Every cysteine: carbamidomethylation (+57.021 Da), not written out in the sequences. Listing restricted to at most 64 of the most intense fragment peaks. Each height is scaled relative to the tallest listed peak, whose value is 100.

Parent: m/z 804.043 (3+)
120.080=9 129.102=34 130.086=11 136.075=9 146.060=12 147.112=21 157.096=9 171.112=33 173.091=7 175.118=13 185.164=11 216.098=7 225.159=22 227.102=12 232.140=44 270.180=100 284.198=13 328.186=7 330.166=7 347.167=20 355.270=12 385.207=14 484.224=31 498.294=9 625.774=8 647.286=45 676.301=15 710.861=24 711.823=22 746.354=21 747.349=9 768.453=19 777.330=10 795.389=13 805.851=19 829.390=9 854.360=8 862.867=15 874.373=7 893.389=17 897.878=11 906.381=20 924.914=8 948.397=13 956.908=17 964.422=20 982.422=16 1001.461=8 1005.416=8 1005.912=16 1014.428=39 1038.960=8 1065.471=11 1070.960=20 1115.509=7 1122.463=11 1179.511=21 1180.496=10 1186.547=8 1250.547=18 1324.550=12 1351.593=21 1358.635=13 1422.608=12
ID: LGVLDTSNGMATANTAM(ox)VYHDGR
Confidence: 99%
Modified residues: oxidation on M17 | Molecular formula: C99H160N30O36S2 | Monoisotopic mass: 2409.1053 Da | Backbone bonds with an ion: 21 of 22 | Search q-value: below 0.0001
Fragment assignments: 175.118 y1, 232.140 y2, 347.167 y3, 484.224 y4, 647.286 y5, 746.354 y6, 893.389 y7, 964.422 y8, 1065.471 y9, 1179.511 y10, 1250.547 y11, 625.774 y11^2+, 1351.593 y12, 676.301 y12^2+, 711.823 y13^2+, 777.330 y14^2+, 805.851 y15^2+, 862.867 y16^2+, 906.381 y17^2+, 956.908 y18^2+, 1014.428 y19^2+, 1070.960 y20^2+, 171.112 b2, 270.180 b3, 498.294 b5, 829.390 y7-CH4SO, 1115.509 y10-CH4SO, 1186.547 y11-CH4SO, 1358.635 y13-CH4SO, 854.360 y16-NH3^2+, 897.878 y17-NH3^2+, 924.914 y18-CH4SO^2+, 948.397 y18-NH3^2+, 982.422 y19-CH4SO^2+, 1005.416 y19-H2O^2+, 1005.912 y19-NH3^2+, 129.102 internal-GV-CO, 157.096 internal-GV, 173.091 internal-AT, 216.098 internal-NT, 328.186 internal-VLD, 330.166 internal-LDT, 385.207 internal-GVLD, 136.075 immonium Y

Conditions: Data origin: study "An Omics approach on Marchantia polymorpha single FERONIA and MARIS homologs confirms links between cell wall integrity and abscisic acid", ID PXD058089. The sample derives from Marchantia polymorpha. Sample conditions: run type: fraction series; material: thallus with rhizoids; pooled conditions: Tak-1, Tak-2, Mpfer-1, Mpmri-1; extract: strong cation exchange fractionation; fraction: SCX fraction 8. For digestion, trypsin was used. Peptides were fragmented with HCD and the spectra were recorded on Q Exactive Plus.